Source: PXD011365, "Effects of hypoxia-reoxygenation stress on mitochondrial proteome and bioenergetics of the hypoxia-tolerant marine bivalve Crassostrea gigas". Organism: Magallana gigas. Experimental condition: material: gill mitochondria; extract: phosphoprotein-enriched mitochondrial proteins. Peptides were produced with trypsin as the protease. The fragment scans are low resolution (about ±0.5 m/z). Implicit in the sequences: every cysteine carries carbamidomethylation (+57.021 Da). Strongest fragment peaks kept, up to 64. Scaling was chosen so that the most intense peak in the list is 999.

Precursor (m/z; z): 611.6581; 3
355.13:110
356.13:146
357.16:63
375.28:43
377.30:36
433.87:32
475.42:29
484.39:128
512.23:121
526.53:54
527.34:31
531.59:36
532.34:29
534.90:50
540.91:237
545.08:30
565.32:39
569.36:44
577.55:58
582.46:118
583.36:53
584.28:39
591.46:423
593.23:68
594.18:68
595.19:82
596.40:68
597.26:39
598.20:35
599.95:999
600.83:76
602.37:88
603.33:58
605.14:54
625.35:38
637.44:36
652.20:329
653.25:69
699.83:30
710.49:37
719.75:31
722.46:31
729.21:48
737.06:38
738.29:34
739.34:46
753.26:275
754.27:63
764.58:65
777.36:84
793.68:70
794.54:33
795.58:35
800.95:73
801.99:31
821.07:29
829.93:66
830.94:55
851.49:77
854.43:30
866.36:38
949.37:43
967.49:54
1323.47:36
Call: QKIEILELLTGCEMR
Estimated probability: 0.99
Modified residues: only the fixed ones
Elemental formula: C78H137N21O25S2
Monoisotopic mass: 1831.9536 Da
Error: -0.6 ppm
Intensity explained: 39%
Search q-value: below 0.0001
Order taken from the database: Q1-E7
Labelled peaks: b10^2+ = 591.46, y5 = 652.20, y6 = 753.26, b9^2+ = 540.91, b8^2+ = 484.39, b10-H2O^2+ = 582.46, y10-H2O^2+ = 602.37, y4 = 595.19, y5 isotope = 653.25, b14^2+ = 829.93, b13^2+ = 764.58, y6 isotope = 754.27, b8 = 967.49, y7 = 866.36, y7^2+ = 433.87, b12^2+ = 699.83, b7 = 854.43